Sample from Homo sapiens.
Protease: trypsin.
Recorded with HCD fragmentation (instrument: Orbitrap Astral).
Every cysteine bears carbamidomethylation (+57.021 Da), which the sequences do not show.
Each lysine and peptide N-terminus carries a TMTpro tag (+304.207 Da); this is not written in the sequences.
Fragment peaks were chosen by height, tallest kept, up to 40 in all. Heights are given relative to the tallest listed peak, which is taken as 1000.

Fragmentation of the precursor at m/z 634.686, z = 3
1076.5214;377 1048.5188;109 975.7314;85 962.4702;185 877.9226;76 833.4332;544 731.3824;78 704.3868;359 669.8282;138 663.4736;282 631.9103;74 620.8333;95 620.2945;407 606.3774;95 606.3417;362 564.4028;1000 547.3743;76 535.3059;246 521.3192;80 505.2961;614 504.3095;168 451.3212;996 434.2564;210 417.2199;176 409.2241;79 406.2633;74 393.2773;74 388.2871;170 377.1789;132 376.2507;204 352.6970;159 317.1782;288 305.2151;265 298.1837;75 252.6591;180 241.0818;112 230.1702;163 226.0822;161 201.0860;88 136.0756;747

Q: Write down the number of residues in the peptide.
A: Residue count: 11.

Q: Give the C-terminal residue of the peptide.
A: Lysine [K].

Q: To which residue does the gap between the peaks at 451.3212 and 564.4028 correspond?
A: The step is 113.0816; leucine or isoleucine (L/I) has residue mass 113.0841 and matches it.

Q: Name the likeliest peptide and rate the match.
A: {"AQEAEENYVIK": "99%"}

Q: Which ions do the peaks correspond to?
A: 451.3212 -> y1 | 564.4028 -> y2 | 663.4736 -> y3 | 535.3059 -> y6++ | 376.2507 -> b1 | 504.3095 -> b2 | 704.3868 -> b4 | 833.4332 -> b5 | 962.4702 -> b6 | 1076.5214 -> b7 | 547.3743 -> y2-NH3 | 1048.5188 -> a7 | 201.0860 -> int(EA) | 377.1789 -> int(NYV) | 136.0756 -> imm Y | 305.2151 -> whole tag

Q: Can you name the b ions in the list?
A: b1, b2, b4, b5, b6 and b7.

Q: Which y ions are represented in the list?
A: y1, y2, y3 and y6.

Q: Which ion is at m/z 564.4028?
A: Ion y2 is the peak at m/z 564.4028: the last 2 residues (IK), charge 1+.

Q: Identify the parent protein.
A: EVI5-like protein (EVI5L, Q96CN4), residues 406 to 416.